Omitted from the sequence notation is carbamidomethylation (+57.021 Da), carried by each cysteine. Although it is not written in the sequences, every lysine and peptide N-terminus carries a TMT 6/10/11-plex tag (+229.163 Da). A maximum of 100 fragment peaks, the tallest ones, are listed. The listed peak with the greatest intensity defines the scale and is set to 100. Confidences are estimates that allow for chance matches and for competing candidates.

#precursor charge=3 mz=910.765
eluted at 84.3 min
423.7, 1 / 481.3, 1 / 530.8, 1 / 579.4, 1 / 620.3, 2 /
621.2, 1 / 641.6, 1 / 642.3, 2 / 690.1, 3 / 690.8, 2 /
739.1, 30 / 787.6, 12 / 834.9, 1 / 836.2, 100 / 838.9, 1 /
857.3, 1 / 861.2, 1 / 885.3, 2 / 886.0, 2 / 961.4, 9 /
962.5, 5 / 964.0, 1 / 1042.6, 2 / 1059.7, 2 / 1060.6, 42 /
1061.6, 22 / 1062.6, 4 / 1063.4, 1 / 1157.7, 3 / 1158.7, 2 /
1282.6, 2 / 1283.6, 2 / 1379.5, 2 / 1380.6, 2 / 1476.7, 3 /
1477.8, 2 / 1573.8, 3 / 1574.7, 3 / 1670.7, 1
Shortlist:
- IYGGPEDVPPPPPPCACPCHQR - 90%
Modifications: only the fixed ones; Chemical formula: C116[13C]4H181N32[15N]O34S3; Calculated mass: 2729.2715 Da; Share of listed intensity explained: 86%; Bond coverage: 5 of 21; Protein match: Phosphatidylethanolamine N-methyltransferase (PAPYR_4904, A0ABQ8UNN4); Position in protein: 270-291; Organism: Paratrimastix pyriformis; Measured neutral mass: 2729.273 Da
Interpreted peaks:
y11++ 690.1
y12 1476.7
y12++ 739.1
y13 1573.8
y13++ 787.6
y14 1670.7
y14++ 836.2
b7 961.4
b8 1060.6
b9 1157.7
b7 iso1 962.5
b8 iso1 1061.6
b9 iso1 1158.7
y12 iso1 1477.8
y13 iso1 1574.7

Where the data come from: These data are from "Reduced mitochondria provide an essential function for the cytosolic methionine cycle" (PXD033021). Species of origin: Paratrimastix pyriformis. The sample: material: cells; tmt channels: differential centrifugation subcellular fractions (LOPIT). Proteolysis was carried out with trypsin. Instrument: Orbitrap Fusion; fragmentation: CID. Fragment masses are of low resolution, good to about 0.5 m/z.